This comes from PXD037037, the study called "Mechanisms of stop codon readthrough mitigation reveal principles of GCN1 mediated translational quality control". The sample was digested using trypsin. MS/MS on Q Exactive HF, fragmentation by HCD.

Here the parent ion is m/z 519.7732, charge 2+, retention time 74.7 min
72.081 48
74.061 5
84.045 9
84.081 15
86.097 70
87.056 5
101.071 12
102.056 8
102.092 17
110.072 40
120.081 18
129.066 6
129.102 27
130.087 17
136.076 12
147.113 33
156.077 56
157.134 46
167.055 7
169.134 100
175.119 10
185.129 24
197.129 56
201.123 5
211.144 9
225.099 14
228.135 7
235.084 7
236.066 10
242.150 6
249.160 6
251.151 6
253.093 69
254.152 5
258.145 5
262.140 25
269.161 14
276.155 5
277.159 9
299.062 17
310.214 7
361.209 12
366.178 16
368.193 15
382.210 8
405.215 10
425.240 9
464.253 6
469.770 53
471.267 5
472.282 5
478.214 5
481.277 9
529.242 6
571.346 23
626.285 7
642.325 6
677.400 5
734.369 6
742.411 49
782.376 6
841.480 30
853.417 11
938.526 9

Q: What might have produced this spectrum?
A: DHIYLQLH, probability 99%

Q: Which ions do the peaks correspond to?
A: immonium Q-17 (84.045), immonium L/I (86.097), immonium Q (101.071), immonium H (110.072), immonium Y (136.076), y1 (156.077), a2 (225.099), b2-18 (235.084), y2-18 (251.151), b2 (253.093), y2 (269.161), b3 (366.178), internal YLQ (405.215), b4 (529.242), b5 (642.325)

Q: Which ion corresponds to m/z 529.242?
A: For m/z 529.242, the assignment is b4: the first 4 residues (DHIY), charge 1+.

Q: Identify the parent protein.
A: Succinate dehydrogenase [ubiquinone] flavoprotein subunit, mitochondrial (sdha-1, Q09508, Caenorhabditis elegans), residues 343 to 350 (other genes whose proteins hold it: 1).

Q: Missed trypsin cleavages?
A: No missed sites.